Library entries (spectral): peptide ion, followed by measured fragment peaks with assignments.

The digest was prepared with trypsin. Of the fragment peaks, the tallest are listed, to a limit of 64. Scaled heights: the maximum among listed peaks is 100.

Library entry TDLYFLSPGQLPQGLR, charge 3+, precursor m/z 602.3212
120.079 13 imm(F)
137.081 6
175.114 6 y1
187.150 7
200.125 7
228.135 32
242.167 7
276.145 7
283.138 22 int. PGQ
285.680 16 y5^2
304.128 7
330.176 10 b3
342.194 7
370.185 7
379.195 13
396.220 10 int. PGQL
431.247 13
447.225 20
473.285 10 y4
536.283 13
538.298 10
553.321 10 y5-NH3
570.336 100 y5
624.328 11
643.362 10
683.418 13 y6
692.288 10
699.409 11
753.348 10
754.390 10
766.430 12
811.458 10 y7
815.427 13
863.468 55
864.492 12
868.490 13 y8
878.486 7
924.029 7
928.508 10
930.495 7
965.533 53 y9
976.551 13
1003.541 7
1090.599 10
1092.471 7
1165.589 3
1165.696 3 y11
1310.632 3
1430.681 3
1488.698 3
Probability: 99%

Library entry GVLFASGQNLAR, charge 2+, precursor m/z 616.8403
136.072 4
175.114 8 y1
219.112 4 int. FA
225.156 4
228.124 6
233.165 12
246.153 6 y2
261.153 6
265.132 4
270.182 28 b3
299.181 4
352.197 4
375.204 4
386.231 4
417.233 4
443.273 6
460.291 10 a5
473.251 12 y9-H2O^2
482.258 6 y9^2
488.276 6 b5
538.800 14 y10^2
601.336 6 y5
607.839 8 parent-H2O^2
625.320 6
656.365 6
658.371 28 y6
716.362 4
717.315 6
728.375 5 y7-NH3
745.401 100 y7
746.385 6
798.428 4 y8-H2O
799.405 10 y8-NH3
816.443 82 y8
817.420 12
831.378 4
877.360 5
945.471 12 y9-H2O
963.497 78 y9
990.487 6
1058.551 4 b11
1076.561 8 y10
1143.617 2
1275.374 2
1281.615 2
1505.725 2
Probability: 90%

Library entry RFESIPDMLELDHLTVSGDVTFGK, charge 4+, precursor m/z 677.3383
110.076 7
120.081 20 imm(F)
130.076 9
155.082 4
159.091 7
173.092 4
183.152 4
243.137 7 int. LE
285.128 7
308.147 7
341.220 18
344.134 11
351.199 14 y3
452.247 22 y4
460.240 9
475.250 11
477.221 9
496.271 9
502.230 11 b4-H2O
520.256 39 b4
531.295 31
532.289 10
551.319 13 y5
605.342 35 a5
608.313 15
633.331 100 b5
643.328 13
644.355 11
645.364 17
692.341 9
723.357 20 y7
741.430 37
756.419 22
798.466 22
799.446 17
810.393 16 y8
811.414 8
845.407 63 b7
890.934 13 b15-NH3^2
926.508 18
945.517 22
946.505 5
948.570 12
953.508 24
971.552 13
976.439 33 b8
1010.513 18 y10
1038.004 18
1038.539 13
1056.633 9
1057.591 12
1084.602 30
1095.635 7
1123.618 7 y11
1200.589 7 b10-H2O
1271.712 9
1275.616 7 y23^2
1289.730 15
1290.654 7
1375.703 7 y13
1617.806 17 y15
1618.781 14
1730.895 22 y16
2074.023 11 y19
Probability: 99%